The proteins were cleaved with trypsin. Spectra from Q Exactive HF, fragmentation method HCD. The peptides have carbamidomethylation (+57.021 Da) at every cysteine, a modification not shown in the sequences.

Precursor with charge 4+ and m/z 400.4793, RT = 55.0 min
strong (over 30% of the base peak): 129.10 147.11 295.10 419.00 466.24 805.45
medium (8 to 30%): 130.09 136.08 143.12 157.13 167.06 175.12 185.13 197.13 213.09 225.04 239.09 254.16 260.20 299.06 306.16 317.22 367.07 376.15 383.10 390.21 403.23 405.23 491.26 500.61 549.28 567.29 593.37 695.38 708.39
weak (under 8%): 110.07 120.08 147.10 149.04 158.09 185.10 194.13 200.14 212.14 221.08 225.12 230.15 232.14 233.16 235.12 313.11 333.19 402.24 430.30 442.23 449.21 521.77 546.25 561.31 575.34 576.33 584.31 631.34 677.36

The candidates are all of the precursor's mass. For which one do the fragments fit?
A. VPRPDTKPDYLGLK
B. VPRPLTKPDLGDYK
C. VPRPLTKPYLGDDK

Candidate A, VPRPDTKPDYLGLK.

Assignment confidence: very strong, 99%
Explained peaks: y1 = 147.11; y2 = 260.20; y3 = 317.22; y4 = 430.30; y5 = 593.37; y6 = 708.39; y7 = 805.45; y7^2 = 403.23; y13^3 = 500.61; b2 = 197.13; y1-H2O = 129.10; y1-NH3 = 130.09; y5-NH3 = 576.33; internal-PDY = 376.15; internal-PDTK = 442.23; internal-DYLG = 449.21; internal-PRPD = 466.24; internal-PDYLG = 546.25; internal-PRPDT = 567.29; internal-PRPDTK = 695.38; immonium Y = 136.08